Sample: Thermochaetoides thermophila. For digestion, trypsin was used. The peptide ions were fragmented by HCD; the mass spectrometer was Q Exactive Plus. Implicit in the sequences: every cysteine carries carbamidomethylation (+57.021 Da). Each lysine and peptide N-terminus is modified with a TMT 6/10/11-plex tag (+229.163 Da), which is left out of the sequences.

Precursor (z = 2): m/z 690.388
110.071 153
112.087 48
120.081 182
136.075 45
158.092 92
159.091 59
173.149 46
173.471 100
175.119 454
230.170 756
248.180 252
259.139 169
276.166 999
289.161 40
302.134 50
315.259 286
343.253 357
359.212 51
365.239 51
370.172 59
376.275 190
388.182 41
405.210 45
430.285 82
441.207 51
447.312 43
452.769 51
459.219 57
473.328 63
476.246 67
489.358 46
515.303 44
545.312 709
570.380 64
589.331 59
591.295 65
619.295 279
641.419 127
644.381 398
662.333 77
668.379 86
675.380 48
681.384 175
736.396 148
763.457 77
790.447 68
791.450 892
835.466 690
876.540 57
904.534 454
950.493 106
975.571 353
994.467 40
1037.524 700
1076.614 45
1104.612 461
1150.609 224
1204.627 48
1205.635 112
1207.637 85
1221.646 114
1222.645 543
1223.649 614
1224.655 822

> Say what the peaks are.
112.087 R-NH3 immonium
120.081 F immonium
158.092 y1-NH3
175.119 y1
230.170 tag ion
259.139 y2-NH3
276.166 y2
302.134 SDV internal
315.259 a1
343.253 b1
388.182 y3-NH3
405.210 y3
430.285 b2
459.219 y4-NH3
476.246 y4
545.312 b3
589.331 y5
644.381 b4
681.384 precursor-H2O(2+)
736.396 y6
763.457 a5
791.450 b5
835.466 y7
876.540 a6
904.534 b6
950.493 y8
975.571 b7
1037.524 y9
1076.614 a8
1104.612 b8

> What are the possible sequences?
- ISDVFIAETR (prob. 99%)

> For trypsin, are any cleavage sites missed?
Count: 0.

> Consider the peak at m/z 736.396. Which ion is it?
The annotation at m/z 736.396 is y6, which stands for the last 6 residues (FIAETR), charge 1+.